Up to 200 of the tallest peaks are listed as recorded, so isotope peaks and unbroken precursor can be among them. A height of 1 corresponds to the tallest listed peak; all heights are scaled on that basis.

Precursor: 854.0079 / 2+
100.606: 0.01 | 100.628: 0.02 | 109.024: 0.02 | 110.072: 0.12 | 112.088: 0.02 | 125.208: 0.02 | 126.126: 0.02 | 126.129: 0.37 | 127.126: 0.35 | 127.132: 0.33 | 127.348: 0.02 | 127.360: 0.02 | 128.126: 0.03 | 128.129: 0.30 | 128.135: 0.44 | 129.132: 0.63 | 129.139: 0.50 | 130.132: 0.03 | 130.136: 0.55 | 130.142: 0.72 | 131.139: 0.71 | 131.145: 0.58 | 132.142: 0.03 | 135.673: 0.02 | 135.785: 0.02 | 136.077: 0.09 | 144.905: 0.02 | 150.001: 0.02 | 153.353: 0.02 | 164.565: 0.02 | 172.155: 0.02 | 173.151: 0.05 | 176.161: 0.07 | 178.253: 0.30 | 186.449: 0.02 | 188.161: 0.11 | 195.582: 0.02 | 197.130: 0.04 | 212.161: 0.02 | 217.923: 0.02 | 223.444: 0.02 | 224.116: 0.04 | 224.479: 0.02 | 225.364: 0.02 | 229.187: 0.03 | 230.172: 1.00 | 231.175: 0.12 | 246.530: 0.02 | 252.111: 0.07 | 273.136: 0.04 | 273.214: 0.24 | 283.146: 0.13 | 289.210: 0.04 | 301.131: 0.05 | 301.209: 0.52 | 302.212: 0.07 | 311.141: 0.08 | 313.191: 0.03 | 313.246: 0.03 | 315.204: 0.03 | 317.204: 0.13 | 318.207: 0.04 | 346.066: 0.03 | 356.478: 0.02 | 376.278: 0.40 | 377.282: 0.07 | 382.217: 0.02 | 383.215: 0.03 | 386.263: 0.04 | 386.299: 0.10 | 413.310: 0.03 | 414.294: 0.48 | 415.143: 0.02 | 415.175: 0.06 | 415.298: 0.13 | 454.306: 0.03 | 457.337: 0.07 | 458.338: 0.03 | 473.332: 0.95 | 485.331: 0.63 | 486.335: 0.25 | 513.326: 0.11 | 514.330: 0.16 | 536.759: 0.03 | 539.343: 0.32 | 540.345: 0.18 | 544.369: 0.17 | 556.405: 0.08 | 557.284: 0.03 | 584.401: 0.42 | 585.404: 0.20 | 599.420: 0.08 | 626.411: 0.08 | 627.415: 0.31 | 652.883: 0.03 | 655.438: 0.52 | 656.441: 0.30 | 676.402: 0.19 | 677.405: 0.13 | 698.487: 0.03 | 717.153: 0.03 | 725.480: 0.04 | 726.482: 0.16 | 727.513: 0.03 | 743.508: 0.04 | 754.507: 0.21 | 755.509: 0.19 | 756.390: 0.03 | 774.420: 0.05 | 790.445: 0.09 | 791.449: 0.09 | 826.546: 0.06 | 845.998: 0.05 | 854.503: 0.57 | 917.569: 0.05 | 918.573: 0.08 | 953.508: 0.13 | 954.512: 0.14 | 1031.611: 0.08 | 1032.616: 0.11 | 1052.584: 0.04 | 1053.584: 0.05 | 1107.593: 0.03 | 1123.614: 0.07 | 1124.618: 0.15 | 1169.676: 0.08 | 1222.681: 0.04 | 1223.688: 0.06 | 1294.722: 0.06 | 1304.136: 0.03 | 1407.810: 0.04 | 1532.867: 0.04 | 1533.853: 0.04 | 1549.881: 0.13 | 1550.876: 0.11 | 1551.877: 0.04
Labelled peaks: 376.278 is y1, 539.343 is y2, 676.402 is y3, 790.445 is y4, 953.508 is y5, 1052.584 is y6, 1123.614 is y7, 1222.681 is y8, 301.209 is b1, 414.294 is b2, 485.331 is b3, 584.401 is b4, 655.438 is b5, 754.507 is b6, 917.569 is b7, 1031.611 is b8, 273.214 is a1, 386.299 is a2, 457.337 is a3, 556.405 is a4, 224.116 is int NH-CO, 252.111 is int NH, 273.136 is int HY-CO, 301.131 is int HY, 415.175 is int YNH, 110.072 is imm(H), 136.077 is imm(Y), 230.172 is intact tag, 126.126 is reporter ion, 126.129 is reporter ion, 127.126 is reporter ion, 127.132 is reporter ion, 128.126 is reporter ion, 128.129 is reporter ion, 128.135 is reporter ion, 129.132 is reporter ion, 129.139 is reporter ion, 130.132 is reporter ion, 130.136 is reporter ion, 130.142 is reporter ion, 131.139 is reporter ion, 131.145 is reporter ion, 132.142 is reporter ion M+1, 231.175 is intact tag M+1, 302.212 is b1 M+1, 377.282 is y1 M+1, 415.298 is b2 M+1, 458.338 is a3 M+1, 486.335 is b3 M+1, 540.345 is y2 M+1, 585.404 is b4 M+1, 656.441 is b5 M+1, 677.405 is y3 M+1, 755.509 is b6 M+1, 791.449 is y4 M+1, 954.512 is y5 M+1, 1032.616 is b8 M+1, 1223.688 is y8 M+1
Peptide: (tmt)-ALAVAVYNHYK(tmt) (0.99)
Formula: C75[13C]8H129N17[15N]2O19 | Calculated mass: 1705.9921 Da | Share of listed intensity explained: 71% | Backbone bonds with an ion: 10 of 10 | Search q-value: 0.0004 | Protein match: ATP-dependent Clp protease ATP-binding subunit ClpX (clpX, B8FVI0) | Organism: Desulfitobacterium hafniense | Order not fixed by the main ion series: none

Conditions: Sample origin: Desulfitobacterium hafniense DCB-2. Experimental condition: strain: DCB-2; material: cells; extract: OFF-Gel peptide fraction; fraction: 12. Protease used: trypsin. Mass spectrometer: Orbitrap Fusion Lumos. Fragmentation method: HCD.